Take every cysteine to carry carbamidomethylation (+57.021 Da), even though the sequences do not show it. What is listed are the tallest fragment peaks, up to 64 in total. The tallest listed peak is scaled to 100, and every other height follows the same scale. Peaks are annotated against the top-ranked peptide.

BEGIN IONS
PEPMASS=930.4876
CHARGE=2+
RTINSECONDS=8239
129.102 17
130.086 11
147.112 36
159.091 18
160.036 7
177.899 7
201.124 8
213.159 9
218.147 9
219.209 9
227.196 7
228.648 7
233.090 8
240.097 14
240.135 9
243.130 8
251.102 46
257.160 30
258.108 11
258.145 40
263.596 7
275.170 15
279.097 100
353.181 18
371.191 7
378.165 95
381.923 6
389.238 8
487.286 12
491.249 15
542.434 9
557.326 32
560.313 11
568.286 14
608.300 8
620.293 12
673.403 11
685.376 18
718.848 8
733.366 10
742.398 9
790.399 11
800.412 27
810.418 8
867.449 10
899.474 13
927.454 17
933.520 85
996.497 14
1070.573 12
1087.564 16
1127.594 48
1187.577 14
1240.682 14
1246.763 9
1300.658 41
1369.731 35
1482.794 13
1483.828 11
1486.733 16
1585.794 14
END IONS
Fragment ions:
279.097: b2
378.165: b3
933.520: y7
1127.594: y9
251.102: a2
1300.658: b11
258.145: y2-17
147.112: y1
1369.731: y11
257.160: y2-18
159.091: immonium W
685.376: y11(2+)
927.454: b8
129.102: y1-18
1486.733: b12
491.249: b4
275.170: y2
1240.682: y10
1585.794: b13
1187.577: b10
1482.794: y12
1070.573: y8
620.293: b5
560.313: y4
673.403: y5
130.086: y1-17
790.399: b7
733.366: b6
213.159: VL internal
Match: DYVLELGHPYLWVQK
Estimated probability: 99%
Other contenders: none found
Formula: C90H130N20O23 | Precursor error: -0.6 ppm | Intensity explained: 70% | Source protein: THO complex subunit 5 homolog (Thoc5, Q8BKT7) | Protein positions: 432-446 | Measured neutral mass: 1858.961 Da | Stretches of unproven order: D1-Y2, P9-Y10

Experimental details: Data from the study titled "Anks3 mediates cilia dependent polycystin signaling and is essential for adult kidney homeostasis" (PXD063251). The material is from Mus musculus. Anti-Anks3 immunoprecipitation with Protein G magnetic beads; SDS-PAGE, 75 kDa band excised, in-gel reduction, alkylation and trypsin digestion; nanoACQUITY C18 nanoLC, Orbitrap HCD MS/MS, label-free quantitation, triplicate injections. enzyme=trypsin. Instrument for these spectra: Q Exactive Plus.